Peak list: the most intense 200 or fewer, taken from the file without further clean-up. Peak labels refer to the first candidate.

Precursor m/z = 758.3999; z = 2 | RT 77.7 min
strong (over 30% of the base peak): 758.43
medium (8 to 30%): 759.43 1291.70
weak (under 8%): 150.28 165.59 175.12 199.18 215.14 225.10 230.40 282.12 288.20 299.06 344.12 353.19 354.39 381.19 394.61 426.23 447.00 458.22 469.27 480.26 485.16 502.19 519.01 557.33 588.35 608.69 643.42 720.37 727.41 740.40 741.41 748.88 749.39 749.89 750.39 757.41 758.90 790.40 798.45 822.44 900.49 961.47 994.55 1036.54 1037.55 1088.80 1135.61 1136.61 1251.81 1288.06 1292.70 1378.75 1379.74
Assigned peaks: 175.12 -> y1, 588.35 -> y5, 790.40 -> y7, 1036.54 -> y9, 1135.61 -> y10, 1291.70 -> y12, 1378.75 -> y13, 225.10 -> b2, 282.12 -> b3, 381.19 -> b4, 480.26 -> b5, 353.19 -> a4, 749.39 -> precursor-H2O²⁺, 749.89 -> precursor-H2O²⁺ 13C, 750.39 -> precursor-H2O²⁺ 13C2, 1037.55 -> y9 13C, 1136.61 -> y10 13C, 1292.70 -> y12 13C, 1379.74 -> y13 13C
Peptide candidates:
  HSGVVFVSDVQVSR	99%
PTMs: none; Chemical formula: C66H106N20O21; Calculated mass: 1514.7841 Da; Error: +0.7 ppm; Explained intensity: 27%; Backbone bonds with an ion: 8 of 13; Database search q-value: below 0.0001; Species: Aquifex aeolicus; Neutral mass: 1514.785 Da; Residues the ladder does not order: F6-V7, S8-D9, V10-S13

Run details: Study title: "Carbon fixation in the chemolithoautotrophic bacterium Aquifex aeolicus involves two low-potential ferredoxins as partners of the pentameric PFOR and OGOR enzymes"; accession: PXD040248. Material from Aquifex aeolicus was analysed. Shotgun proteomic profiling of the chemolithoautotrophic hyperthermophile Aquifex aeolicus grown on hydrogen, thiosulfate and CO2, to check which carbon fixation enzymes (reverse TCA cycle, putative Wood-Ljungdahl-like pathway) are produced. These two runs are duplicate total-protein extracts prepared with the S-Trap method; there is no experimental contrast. Sample conditions: strain: VF5; material: cells; medium: SME mineral medium with thiosulfate under H2/CO2; time: late exponential phase; extract: total protein extract (5% SDS), S-Trap digestion. Enzymatic digestion was performed using trypsin. Instrument: Q Exactive; fragmentation: HCD.